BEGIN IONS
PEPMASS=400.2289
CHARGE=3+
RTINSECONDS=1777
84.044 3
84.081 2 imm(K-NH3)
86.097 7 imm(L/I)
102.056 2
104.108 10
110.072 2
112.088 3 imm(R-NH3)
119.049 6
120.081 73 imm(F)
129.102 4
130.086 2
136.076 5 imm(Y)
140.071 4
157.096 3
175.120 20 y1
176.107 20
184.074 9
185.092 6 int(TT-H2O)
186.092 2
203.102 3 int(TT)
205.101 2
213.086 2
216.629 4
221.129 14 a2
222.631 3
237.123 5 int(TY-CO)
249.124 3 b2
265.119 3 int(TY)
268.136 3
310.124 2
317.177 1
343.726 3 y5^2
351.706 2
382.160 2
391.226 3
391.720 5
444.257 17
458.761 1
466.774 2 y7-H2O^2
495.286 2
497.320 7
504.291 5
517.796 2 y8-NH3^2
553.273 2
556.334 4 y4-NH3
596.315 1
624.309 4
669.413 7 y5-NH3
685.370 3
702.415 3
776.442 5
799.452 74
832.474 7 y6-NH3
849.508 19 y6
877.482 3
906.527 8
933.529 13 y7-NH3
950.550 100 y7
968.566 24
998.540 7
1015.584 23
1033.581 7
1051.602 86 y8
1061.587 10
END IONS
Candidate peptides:
1. FTTYINRKR - 0.99
Formula: C54H87N17O14; Precursor error: +2.5 ppm; Share of listed intensity explained: 56%; Bonds covered: 5 of 8; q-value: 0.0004; Taxon: Homo sapiens; Residues the ladder does not order: I5-K8

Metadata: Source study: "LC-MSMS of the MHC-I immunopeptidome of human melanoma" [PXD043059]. Sample organism: Homo sapiens. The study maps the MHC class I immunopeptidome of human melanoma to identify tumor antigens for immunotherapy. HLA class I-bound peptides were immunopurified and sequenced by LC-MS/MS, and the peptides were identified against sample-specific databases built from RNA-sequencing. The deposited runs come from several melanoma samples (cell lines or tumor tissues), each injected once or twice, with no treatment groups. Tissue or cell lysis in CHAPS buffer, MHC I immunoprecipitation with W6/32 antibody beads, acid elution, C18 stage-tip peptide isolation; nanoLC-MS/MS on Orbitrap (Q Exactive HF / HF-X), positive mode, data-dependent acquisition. Conditions of this sample: extract: MHC class I immunoprecipitated peptides. No protease was used to prepare these peptides.